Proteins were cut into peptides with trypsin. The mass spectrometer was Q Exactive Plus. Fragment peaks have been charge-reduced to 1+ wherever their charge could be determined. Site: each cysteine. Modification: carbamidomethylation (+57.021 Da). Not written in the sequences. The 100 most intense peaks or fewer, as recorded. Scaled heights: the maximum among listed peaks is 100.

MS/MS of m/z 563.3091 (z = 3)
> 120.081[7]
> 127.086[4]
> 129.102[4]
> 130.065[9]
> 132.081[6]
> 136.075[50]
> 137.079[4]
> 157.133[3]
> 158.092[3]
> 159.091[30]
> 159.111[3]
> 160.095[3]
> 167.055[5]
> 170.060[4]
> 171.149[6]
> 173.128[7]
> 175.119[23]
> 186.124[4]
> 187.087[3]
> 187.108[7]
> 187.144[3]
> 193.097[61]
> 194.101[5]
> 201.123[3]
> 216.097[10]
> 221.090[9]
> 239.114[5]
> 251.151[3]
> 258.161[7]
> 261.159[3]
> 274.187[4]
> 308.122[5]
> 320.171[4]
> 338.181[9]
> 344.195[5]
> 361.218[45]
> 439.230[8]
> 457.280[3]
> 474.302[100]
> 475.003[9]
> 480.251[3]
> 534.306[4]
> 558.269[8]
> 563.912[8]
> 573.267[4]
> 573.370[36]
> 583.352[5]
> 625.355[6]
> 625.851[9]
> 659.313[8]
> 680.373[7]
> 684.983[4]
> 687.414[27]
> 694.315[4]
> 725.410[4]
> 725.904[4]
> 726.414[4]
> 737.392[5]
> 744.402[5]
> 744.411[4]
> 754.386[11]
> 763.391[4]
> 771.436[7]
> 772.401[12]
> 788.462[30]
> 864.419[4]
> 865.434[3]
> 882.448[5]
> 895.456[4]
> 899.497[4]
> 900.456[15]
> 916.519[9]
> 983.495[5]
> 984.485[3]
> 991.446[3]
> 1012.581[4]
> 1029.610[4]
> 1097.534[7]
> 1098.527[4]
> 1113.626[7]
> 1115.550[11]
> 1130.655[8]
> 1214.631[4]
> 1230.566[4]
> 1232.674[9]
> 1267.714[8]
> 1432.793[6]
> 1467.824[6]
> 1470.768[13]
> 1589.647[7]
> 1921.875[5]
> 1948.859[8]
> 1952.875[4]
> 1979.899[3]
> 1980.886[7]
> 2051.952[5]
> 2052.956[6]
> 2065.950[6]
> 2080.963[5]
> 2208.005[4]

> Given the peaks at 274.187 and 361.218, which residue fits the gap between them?
Gap 87.031: serine (S), residue mass 87.032.

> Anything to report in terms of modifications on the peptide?
No, none.

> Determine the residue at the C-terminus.
R = arginine.

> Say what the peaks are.
ion	m/z
y1 +R	175.119
y2 +V	274.187
y3 +S	361.218
y4 +L	474.302
y5 +V	573.370
y6 +N	687.414
y7 +T	788.462
y8 +Q	916.519
y9 +L	1029.610
y10 +T	1130.655
y11 +H	1267.714
y13 +SI	1467.824
b2 +GY	221.090
b3 +S	308.122
b5 +IH	558.269
b6 +T	659.313
b7 +L	772.401
b8 +Q	900.456
b10 +TN	1115.550
y1-NH3	158.092
y3-NH3	344.195
y4-NH3	457.280
y7-NH3	771.436
y8-NH3	899.497
y9-NH3	1012.581
y10-NH3	1113.626
y11-H2O++	625.355
y11-NH3++	625.851
y13-H2O++	725.410
b7-H2O	754.386
b8-H2O	882.448
b9-H2O	983.495
b9-NH3	984.485
b10-H2O	1097.534
a2	193.097
a7	744.402
internal SV-CO	159.111
internal SI-CO	173.128
internal SV	187.108
internal SI	201.123
internal TN	216.097
internal HT	239.114
internal IH	251.151
internal SIH-H2O	320.171
internal SIH	338.181
internal SIHT	439.230
imm Y	136.075
imm Y iso1	137.079
a2 iso1	194.101
b10-H2O iso1	1098.527

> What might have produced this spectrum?
GYSIHTLQTNVLSVR (very strong, 99%)

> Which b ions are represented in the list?
b2, b3, b5, b6, b7, b8 and b10.